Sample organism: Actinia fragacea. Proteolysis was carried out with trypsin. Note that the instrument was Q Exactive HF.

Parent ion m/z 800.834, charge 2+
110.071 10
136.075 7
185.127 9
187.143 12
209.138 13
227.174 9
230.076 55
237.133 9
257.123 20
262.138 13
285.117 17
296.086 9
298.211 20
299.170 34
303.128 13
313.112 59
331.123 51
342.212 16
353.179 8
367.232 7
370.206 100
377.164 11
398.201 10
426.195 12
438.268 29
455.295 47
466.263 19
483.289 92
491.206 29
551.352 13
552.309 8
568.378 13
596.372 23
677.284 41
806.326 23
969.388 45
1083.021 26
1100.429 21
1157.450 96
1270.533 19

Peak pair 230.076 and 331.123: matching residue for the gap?
The two peaks differ by 101.047; this matches threonine (T), residue mass 101.048.

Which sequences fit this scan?
DNTLGMYEWNDDK - 0.99

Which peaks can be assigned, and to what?
262.138 (y2) | 377.164 (y3) | 491.206 (y4) | 677.284 (y5) | 806.326 (y6) | 969.388 (y7) | 1100.429 (y8) | 1157.450 (y9) | 1270.533 (y10) | 230.076 (b2) | 331.123 (b3) | 313.112 (b3-H2O) | 426.195 (b4-H2O) | 303.128 (a3) | 136.075 (imm Y)

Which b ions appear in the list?
b2 and b3.